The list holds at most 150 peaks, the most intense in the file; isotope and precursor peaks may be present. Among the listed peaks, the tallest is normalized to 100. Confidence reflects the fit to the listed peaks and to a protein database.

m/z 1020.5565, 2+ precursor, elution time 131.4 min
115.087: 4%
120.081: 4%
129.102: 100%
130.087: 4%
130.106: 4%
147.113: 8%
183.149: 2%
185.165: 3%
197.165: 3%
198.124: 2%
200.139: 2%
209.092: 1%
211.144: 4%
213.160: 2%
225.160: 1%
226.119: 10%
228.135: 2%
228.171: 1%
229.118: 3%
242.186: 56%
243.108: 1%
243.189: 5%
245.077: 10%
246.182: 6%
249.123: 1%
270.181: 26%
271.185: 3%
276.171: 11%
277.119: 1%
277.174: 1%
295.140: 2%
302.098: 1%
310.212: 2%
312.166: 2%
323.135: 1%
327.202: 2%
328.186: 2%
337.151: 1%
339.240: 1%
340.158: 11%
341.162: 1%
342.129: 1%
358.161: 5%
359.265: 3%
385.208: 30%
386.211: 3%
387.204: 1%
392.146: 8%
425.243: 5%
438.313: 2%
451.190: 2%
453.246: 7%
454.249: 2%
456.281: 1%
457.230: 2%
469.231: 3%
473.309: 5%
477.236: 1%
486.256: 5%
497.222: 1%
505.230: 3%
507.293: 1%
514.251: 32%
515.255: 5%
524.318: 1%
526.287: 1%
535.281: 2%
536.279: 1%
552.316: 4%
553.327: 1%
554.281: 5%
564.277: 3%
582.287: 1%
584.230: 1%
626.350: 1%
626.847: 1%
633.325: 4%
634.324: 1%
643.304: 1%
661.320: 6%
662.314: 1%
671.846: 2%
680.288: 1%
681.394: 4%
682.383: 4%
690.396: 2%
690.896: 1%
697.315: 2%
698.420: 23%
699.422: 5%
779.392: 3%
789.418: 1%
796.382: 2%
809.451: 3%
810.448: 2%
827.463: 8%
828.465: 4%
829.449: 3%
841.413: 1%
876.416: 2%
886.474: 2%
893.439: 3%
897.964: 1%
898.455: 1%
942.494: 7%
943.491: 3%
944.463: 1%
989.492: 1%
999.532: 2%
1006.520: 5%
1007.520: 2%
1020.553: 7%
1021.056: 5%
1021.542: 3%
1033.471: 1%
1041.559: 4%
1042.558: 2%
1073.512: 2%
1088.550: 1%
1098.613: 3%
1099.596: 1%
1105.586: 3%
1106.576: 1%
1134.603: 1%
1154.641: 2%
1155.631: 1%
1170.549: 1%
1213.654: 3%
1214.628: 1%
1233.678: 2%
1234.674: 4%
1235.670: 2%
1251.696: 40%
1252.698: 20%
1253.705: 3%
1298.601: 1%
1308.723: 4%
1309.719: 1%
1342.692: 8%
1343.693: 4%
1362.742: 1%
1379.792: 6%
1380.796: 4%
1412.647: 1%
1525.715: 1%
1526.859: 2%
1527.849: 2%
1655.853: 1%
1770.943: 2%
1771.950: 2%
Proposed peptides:
#1 (cam)-VLDEFKPLVDEPQNLVK [likely]
Fragment ions:
- y1+, 147.113
- y2+, 246.182
- y3+, 359.265
- y4+, 473.309
- y6+, 698.420
- y7+, 827.463
- y8+, 942.494
- y9+, 1041.559
- y10+, 1154.641
- y11+, 1251.696
- y11++, 626.350
- y12+, 1379.792
- y12++, 690.396
- y13+, 1526.859
- y15+, 1770.943
- b2+, 270.181
- b3+, 385.208
- b4+, 514.251
- b5+, 661.320
- b6+, 789.418
- b7+, 886.474
- b9+, 1098.613
- b10+, 1213.654
- b11+, 1342.692
- b11++, 671.846
- b15++, 897.964
- y1-NH3+, 130.087
- y2-H2O+, 228.171
- y4-NH3+, 456.281
- y6-NH3+, 681.394
- y7-H2O+, 809.451
- y11-H2O+, 1233.678
- y11-NH3+, 1234.674
- b5-H2O+, 643.304
- a1+, 129.102
- a2+, 242.186
- a4+, 486.256
- a5+, 633.325
- prec++, 1020.553
- int. PL-CO, 183.149
- int. LV-CO, 185.165
- int. PQ-CO, 198.124
- int. NL-CO, 200.139
- int. PL, 211.144
- int. LV, 213.160
- int. PQ, 226.119
- int. NL, 228.135
- int. LD, 229.118
- int. QN, 243.108
- int. DE, 245.077
- int. EF-CO, 249.123
- int. FK, 276.171
- int. EF, 277.119
- int. PLV, 310.212
- int. NLV, 327.202
- int. LVD, 328.186
- int. KPL, 339.240
- int. DEP, 342.129
- int. LDE, 358.161
- int. DEF, 392.146
- int. PLVD, 425.243
- int. PQNL, 453.246
- int. LVDE, 457.230
- int. LDEF, 505.230
- int. PQNLV, 552.316
- int. PLVDE, 554.281
- Imm-F, 120.081
- a1+ isotope, 130.106
- a2+ isotope, 243.189
- b2+ isotope, 271.185
- int. FK isotope, 277.174
- b3+ isotope, 386.211
- int. PQNL isotope, 454.249
- b4+ isotope, 515.255
- y11++ isotope, 626.847
- a5+ isotope, 634.324
- y12++ isotope, 690.896
- y6+ isotope, 699.422
- y7-H2O+ isotope, 810.448
- y7+ isotope, 828.465
- y8+ isotope, 943.491
- prec++ isotope, 1021.056
- y9+ isotope, 1042.558
- y11-NH3+ isotope, 1235.670
- y11+ isotope, 1252.698
- y11+ 2nd isotope, 1253.705
- b11+ isotope, 1343.693
- y12+ isotope, 1380.796
- y15+ isotope, 1771.950

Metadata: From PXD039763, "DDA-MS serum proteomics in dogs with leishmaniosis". Derived from Canis lupus familiaris. Pooled serum digested with trypsin, optionally ProteoMiner-enriched or SCX-fractionated (100, 200, 400 mM NH4HCO3); iRT peptides added; nanoLC 120 min gradient, Q Exactive Plus DDA Top10. Proteins were digested with trypsin.